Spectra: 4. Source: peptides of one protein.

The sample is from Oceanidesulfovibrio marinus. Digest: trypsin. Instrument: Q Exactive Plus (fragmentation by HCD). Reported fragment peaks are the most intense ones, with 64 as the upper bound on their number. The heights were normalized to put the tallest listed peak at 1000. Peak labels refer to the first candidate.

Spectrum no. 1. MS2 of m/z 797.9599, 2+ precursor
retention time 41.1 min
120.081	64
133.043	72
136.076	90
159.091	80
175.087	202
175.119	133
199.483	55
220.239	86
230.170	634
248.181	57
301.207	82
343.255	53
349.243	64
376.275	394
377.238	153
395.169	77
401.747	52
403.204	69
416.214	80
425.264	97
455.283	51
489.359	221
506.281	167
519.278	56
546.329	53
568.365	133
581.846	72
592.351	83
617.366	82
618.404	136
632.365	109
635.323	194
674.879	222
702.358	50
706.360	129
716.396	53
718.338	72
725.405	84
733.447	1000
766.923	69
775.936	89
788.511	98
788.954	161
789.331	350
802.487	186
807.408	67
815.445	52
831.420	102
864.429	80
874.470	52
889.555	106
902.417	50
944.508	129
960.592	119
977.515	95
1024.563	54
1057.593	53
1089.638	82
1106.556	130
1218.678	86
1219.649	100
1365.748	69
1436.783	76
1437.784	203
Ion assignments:
376.28  y1
489.36  y2
618.40  y3
788.51  y5
889.56  y6
960.59  y7
1089.64  y8
1218.68  y9
377.24  b1
506.28  b2
635.32  b3
706.36  b4
807.41  b5
864.43  b6
977.52  b7
1106.56  b8
1219.65  b9
349.24  a1
788.95  prec-18^2
120.08  immonium F
230.17  tag ion
Peptide candidates: {"[TMT6plex]-FQ[Deamidated]EATGIELK[TMT6plex]": "very high"}

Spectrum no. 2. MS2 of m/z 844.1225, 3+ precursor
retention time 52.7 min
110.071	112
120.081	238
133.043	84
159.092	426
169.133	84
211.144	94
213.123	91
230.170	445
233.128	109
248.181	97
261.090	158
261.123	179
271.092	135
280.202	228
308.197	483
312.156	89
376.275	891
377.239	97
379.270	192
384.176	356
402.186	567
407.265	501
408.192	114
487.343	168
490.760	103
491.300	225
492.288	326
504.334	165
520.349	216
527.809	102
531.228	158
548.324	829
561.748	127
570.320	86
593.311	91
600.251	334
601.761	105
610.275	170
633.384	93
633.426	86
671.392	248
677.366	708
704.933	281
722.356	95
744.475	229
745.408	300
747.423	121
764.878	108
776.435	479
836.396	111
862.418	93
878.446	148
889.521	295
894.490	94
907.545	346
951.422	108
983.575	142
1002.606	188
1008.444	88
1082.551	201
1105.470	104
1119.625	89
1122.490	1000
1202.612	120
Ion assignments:
376.28  y1
491.30  y2
548.32  y3
677.37  y4
776.44  y5
889.52  y6
1002.61  y7
704.93  y11^2
593.31  b3
722.36  b4
836.40  b5
951.42  b6
1008.44  b7
1122.49  b8
1105.47  b8-17
308.20  int(PPL)
407.27  int(PPLV)
520.35  int(PPLVI)
230.17  tag ion
Peptide candidates: {"[TMT6plex]-YEAENN[Deamidated]GNPPLVILVEGDK[TMT6plex]": "very high"}

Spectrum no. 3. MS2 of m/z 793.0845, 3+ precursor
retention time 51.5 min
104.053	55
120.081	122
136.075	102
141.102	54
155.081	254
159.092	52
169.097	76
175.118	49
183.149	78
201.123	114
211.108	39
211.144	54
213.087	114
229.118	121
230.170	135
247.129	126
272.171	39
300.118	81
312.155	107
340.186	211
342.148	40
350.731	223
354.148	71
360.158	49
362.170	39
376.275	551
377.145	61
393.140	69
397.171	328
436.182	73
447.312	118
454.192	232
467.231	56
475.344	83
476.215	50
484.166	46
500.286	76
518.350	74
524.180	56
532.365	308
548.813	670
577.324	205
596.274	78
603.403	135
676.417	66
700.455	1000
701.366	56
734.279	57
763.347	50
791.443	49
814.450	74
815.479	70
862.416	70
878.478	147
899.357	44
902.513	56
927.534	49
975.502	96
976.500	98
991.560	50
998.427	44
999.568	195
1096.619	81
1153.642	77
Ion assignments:
376.28  y1
475.34  y2
532.37  y3
603.40  y4
700.46  y5
350.73  y5^2
815.48  y6
902.51  y7
999.57  y8
500.29  y8^2
1096.62  y9
548.81  y9^2
1153.64  y10
577.32  y10^2
229.12  b2
360.16  b3
899.36  b7
998.43  b8
211.11  b2-18
342.15  b3-18
734.28  b6-18
201.12  a2
141.10  int(PA-28)
155.08  int(GP)
169.10  int(PA)
213.09  int(DP)
300.12  int(PSD)
362.17  int(DFV)
377.15  int(NDF)
393.14  int(YND)
397.17  int(PPSD)
476.22  int(NDFV)
524.18  int(MYND)
104.05  immonium M
120.08  immonium F
136.08  immonium Y
230.17  tag ion
Peptide candidates: {"EVMYNDFVIIGPPSDPAGVK[TMT6plex]": "very high"}

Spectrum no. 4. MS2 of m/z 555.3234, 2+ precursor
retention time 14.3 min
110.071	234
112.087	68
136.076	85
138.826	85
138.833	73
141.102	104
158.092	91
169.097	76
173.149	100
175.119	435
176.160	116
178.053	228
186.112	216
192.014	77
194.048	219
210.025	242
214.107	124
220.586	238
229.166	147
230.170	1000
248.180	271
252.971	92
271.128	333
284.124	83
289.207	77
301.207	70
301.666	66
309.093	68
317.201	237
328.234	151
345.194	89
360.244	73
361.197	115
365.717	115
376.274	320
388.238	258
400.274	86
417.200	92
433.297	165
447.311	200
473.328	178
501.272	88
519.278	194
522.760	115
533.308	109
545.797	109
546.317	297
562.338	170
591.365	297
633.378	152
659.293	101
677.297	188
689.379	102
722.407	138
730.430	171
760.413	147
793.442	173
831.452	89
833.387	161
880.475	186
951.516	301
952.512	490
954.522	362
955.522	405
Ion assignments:
376.27  y1
433.30  y2
591.37  y4
722.41  y5
793.44  y6
317.20  b1
388.24  b2
519.28  b3
501.27  b3-18
289.21  a1
360.24  a2
546.32  prec-18^2
230.17  tag ion
Peptide candidates: {"[TMT6plex]-SAMGTGK[TMT6plex]": "high"}

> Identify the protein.
Tungsten ABC transporter substrate-binding protein (DQK91_04890, A0A6P1ZKL6).

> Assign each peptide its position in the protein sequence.
FQEATGIELK (49-58), SAMGTGK (60-66), EVMYNDFVIIGPPSDPAGVK (101-120), YEAENNGNPPLVILVEGDK (200-218).

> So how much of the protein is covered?
Coverage 20% (56/274 residues).